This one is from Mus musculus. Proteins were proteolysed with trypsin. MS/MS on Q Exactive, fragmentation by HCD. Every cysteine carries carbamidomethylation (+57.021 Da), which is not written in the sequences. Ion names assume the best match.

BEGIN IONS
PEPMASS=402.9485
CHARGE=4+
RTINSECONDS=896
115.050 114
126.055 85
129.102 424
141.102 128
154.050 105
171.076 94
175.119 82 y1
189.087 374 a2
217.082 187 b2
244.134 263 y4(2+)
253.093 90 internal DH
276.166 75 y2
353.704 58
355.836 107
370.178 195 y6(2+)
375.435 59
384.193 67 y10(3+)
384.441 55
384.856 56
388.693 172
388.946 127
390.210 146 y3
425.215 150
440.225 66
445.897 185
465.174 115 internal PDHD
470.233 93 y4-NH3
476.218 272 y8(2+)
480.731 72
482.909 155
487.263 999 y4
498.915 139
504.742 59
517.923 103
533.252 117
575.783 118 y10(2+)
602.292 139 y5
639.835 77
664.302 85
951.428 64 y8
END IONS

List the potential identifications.
SEK(gg)AKPDHDPNTR 0.90; SEKAK(gg)PDHDPNTR 0.05

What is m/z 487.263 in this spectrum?
The identity of the m/z 487.263 peak is y4: the last 4 residues (PNTR), charge 1+.

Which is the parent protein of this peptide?
5'-3' exoribonuclease 1 (Xrn1, P97789), residues 187 to 199.

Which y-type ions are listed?
y1, y2, y3, y4, y5, y6, y8 and y10.

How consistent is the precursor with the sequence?
Expected m/z 402.9486; deviation -0.2 ppm.